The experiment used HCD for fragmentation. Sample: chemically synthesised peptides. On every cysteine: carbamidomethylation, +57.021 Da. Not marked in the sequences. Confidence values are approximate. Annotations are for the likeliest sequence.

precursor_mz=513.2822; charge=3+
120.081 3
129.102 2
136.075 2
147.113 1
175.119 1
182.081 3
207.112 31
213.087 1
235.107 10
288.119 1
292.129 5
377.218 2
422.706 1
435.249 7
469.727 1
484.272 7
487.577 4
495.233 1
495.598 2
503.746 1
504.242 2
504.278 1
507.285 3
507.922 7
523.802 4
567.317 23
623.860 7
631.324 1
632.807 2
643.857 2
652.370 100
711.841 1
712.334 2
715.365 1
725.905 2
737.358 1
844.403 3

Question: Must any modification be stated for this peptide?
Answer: No, there is none to report.

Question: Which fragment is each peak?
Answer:
* 175.119 = y1 +R
* 523.802 = y8²⁺
* 567.317 = y9²⁺ +S
* 623.860 = y10²⁺ +L
* 652.370 = y11²⁺ +G
* 435.249 = y11³⁺
* 725.905 = y12²⁺ +F
* 484.272 = y12³⁺
* 235.107 = b2 +SF
* 292.129 = b3 +G
* 643.857 = y11-NH3²⁺
* 207.112 = a2
* 120.081 = F immonium

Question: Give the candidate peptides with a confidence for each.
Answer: SFGLSSHLIRHQR, probability 99%